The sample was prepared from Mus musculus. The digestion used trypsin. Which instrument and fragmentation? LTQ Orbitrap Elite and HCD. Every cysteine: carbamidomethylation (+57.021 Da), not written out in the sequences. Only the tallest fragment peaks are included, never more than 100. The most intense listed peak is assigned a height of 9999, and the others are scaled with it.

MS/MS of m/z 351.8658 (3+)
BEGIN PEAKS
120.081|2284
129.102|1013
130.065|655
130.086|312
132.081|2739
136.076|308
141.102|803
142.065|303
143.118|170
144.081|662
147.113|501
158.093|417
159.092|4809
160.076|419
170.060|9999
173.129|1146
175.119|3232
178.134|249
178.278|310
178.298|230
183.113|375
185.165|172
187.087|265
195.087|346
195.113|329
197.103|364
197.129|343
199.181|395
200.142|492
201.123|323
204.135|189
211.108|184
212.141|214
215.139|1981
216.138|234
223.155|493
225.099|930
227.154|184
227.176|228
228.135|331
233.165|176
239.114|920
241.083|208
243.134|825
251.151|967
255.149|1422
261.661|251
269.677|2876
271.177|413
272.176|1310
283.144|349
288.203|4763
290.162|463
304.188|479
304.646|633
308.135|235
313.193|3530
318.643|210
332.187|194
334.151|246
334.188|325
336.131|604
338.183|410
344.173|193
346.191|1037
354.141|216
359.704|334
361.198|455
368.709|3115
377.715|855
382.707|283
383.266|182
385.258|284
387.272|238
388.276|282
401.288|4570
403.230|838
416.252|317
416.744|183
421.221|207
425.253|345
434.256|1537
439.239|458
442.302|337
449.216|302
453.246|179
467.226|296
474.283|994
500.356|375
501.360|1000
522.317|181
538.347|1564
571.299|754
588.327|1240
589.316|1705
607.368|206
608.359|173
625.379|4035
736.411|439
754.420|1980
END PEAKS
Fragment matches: 159.092 -> imm. W, 288.203 -> y2, 401.288 -> y3, 625.379 -> y5, 313.193 -> y5(2+), 175.119 -> y1, 368.709 -> y6-18(2+), 269.677 -> y4(2+), 215.139 -> internal LE-28, 754.420 -> y6, 538.347 -> y4, 434.256 -> y7(2+), 272.176 -> a2, 346.191 -> precursor-17(3+), 251.151 -> internal HL, 225.099 -> internal SH, 377.715 -> y6(2+), 243.134 -> internal LE, 336.131 -> internal ESH-18, 223.155 -> internal HL-28, 304.188 -> y5-18(2+), 736.411 -> y6-18, 158.093 -> y1-17, 271.177 -> y2-17, 338.183 -> internal SHL, 199.181 -> internal LL-28, 197.103 -> internal SH-28, 425.253 -> y7-18(2+), 467.226 -> internal LESH, 227.176 -> internal LL, 354.141 -> internal ESH, 607.368 -> y5-18, 608.359 -> y5-17
Peptide call: WLESHLLR (confident, 99%)
Monoisotopic mass: 1052.5767 Da
Mass error: -1.1 ppm
Intensity explained: 53%
Bonds covered: 7 of 7
Source protein: Coiled-coil domain-containing protein 136 (Ccdc136, Q3TVA9)
Location: 266-273
Protein's organism: Mus musculus
Residues the ladder does not order: none